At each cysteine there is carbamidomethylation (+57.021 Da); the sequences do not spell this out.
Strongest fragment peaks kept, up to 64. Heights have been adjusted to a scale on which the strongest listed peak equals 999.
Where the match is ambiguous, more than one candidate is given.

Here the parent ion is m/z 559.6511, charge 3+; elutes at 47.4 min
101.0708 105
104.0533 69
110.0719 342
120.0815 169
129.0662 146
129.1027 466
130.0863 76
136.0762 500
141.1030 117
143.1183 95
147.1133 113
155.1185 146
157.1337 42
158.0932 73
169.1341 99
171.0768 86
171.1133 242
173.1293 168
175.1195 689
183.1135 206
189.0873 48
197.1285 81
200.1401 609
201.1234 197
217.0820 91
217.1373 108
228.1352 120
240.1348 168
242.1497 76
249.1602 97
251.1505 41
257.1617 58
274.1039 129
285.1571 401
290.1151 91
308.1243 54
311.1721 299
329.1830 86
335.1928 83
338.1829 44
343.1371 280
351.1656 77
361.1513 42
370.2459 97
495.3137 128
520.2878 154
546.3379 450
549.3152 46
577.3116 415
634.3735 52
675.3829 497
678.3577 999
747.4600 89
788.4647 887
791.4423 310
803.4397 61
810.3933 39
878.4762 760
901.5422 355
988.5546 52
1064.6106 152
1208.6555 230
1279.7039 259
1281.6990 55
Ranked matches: {"IGNIAGSYILEGSVKR": "firm, 99%"}
Molecular formula: C74H125N21O23
Monoisotopic mass: 1675.9257 Da
Mass error: +3.4 ppm
Share of listed intensity explained: 40%
Backbone bonds with an ion: 10 of 15
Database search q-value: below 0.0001
Residues the ladder does not order: I1-G2, G6-S7, G12-K15
Ions assigned: 175.1195 = y1 | 546.3379 = y5 | 675.3829 = y6 | 788.4647 = y7 | 901.5422 = y8 | 1064.6106 = y9 | 1208.6555 = y11 | 1279.7039 = y12 | 171.1133 = b2 | 285.1571 = b3 | 158.0932 = y1-NH3 | 143.1183 = a2 | 257.1617 = a3 | 242.1497 = internal IAG | 274.1039 = internal EGS | 290.1151 = internal GSY-H2O | 308.1243 = internal GSY | 329.1830 = internal IAGS | 136.0762 = immonium Y

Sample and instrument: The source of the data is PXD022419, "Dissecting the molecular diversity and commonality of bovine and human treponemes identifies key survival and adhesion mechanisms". Conditions of this sample: material: cell pellet. Enzyme used for proteolysis: trypsin. The measurements were made on Q Exactive.